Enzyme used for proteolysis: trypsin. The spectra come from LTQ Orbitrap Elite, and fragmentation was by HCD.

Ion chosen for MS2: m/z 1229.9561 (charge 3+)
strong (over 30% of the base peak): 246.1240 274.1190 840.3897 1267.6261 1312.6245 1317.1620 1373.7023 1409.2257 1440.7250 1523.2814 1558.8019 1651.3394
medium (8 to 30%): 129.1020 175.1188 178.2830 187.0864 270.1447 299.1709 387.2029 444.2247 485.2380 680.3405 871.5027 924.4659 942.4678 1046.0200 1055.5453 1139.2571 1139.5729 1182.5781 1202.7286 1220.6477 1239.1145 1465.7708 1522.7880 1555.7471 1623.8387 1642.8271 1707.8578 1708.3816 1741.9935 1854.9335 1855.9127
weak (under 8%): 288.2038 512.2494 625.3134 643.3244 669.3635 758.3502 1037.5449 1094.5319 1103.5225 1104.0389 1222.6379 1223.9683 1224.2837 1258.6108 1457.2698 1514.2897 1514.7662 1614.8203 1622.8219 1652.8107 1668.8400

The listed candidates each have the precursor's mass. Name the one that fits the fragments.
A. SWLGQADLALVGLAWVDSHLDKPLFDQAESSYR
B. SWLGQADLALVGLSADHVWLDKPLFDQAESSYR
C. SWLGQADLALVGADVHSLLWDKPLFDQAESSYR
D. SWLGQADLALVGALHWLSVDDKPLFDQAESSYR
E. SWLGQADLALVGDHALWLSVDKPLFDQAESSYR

B

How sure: near certain, 99%
Assigned peaks:
y1: 175.1188
a2: 246.1240
b2: 274.1190
internal-LGQ: 299.1709
b3: 387.2029
b4: 444.2247
y4: 512.2494
b6-18: 625.3134
b6: 643.3244
b7: 758.3502
y7: 840.3897
b9-18: 924.4659
b9: 942.4678
b10-18: 1037.5449
y17^2+: 1046.0200
b10: 1055.5453
y18-18^2+: 1094.5319
y18^2+: 1103.5225
y20^2+: 1182.5781
p-18^3+: 1223.9683
p-17^3+: 1224.2837
y21^2+: 1239.1145
y22-18^2+: 1258.6108
y22^2+: 1267.6261
y11: 1312.6245
y23^2+: 1317.1620
y24^2+: 1373.7023
y25^2+: 1409.2257
y12: 1440.7250
y26-17^2+: 1457.2698
y26^2+: 1465.7708
y27-18^2+: 1514.2897
y27-17^2+: 1514.7662
y27^2+: 1523.2814
y13: 1555.7471
y28^2+: 1558.8019
y29^2+: 1622.8219
b30-17^2+: 1623.8387
y30-17^2+: 1642.8271
y30^2+: 1651.3394
y14: 1668.8400
y31^2+: 1707.8578
y15: 1854.9335